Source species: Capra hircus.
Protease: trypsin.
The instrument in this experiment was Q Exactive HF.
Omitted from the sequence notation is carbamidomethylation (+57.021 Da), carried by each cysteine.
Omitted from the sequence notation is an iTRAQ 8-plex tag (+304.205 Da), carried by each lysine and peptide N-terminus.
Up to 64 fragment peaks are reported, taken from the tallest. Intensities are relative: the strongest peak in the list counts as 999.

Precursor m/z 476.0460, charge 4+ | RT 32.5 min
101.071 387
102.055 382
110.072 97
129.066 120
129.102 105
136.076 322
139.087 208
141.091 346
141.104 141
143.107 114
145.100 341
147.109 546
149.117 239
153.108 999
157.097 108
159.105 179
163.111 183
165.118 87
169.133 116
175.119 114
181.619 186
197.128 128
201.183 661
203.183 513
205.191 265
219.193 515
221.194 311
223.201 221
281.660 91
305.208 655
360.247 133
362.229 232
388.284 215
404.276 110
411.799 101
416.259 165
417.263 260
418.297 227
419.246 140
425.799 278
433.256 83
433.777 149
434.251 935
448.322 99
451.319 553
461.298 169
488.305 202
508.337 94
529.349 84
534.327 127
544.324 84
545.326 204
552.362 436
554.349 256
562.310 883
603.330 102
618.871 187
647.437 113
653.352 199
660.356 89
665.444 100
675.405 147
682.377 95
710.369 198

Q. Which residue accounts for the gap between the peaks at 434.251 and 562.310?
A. Taking the difference yields 128.059, in agreement with glutamine (Q), residue mass 128.059.

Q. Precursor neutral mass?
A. 1900.155 Da, the result of (m/z minus 1.00728) times 4.

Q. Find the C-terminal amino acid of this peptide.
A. K (lysine).

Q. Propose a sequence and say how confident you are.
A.
1) EQLKELTK | 90%

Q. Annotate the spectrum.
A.
- b1, 434.25
- b2, 562.31
- cleaved tag, 305.21
- y1, 451.32
- y2, 552.36
- immonium Q, 101.07
- immonium E, 102.06
- b4++, 554.35
- b5++, 618.87
- y3-H2O, 647.44
- y3, 665.44

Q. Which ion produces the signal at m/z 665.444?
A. The m/z 665.444 peak is y3, meaning the last 3 residues (LTK), charge 1+.